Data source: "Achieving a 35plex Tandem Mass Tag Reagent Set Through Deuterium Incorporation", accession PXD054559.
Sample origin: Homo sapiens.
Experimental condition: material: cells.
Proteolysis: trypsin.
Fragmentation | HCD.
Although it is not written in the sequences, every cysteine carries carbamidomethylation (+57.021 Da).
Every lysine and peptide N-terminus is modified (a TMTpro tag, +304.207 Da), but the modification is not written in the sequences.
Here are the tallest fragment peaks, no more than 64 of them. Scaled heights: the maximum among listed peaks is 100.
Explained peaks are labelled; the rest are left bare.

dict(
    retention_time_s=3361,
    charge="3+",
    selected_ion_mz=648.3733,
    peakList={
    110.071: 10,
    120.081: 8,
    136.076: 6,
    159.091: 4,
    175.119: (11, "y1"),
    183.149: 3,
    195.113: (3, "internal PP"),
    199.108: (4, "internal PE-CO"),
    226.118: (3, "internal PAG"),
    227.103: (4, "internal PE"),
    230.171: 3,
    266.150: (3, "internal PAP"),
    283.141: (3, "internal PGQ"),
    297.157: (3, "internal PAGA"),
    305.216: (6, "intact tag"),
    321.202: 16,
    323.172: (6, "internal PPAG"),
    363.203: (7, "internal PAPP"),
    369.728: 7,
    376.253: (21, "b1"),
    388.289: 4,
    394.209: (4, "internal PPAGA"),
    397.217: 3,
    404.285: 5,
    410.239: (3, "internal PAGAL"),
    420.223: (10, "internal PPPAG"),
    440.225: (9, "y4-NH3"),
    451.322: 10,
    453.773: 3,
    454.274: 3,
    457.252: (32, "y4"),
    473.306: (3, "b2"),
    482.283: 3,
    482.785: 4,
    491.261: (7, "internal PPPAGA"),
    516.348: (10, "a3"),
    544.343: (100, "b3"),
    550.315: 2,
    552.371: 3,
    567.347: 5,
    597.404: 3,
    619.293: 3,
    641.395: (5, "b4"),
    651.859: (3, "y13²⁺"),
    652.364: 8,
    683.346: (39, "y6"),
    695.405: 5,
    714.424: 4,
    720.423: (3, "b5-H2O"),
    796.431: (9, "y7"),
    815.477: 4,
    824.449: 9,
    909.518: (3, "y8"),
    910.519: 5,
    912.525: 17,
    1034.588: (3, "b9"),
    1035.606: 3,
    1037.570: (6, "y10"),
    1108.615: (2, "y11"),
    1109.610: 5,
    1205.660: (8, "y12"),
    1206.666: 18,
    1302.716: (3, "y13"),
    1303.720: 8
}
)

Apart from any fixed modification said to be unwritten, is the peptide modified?
Nope.

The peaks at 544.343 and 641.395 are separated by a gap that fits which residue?
Peak-to-peak difference 97.052; matches proline (P), residue mass 97.053.

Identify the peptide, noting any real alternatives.
APAPPPAGALLPEPGQR [99%]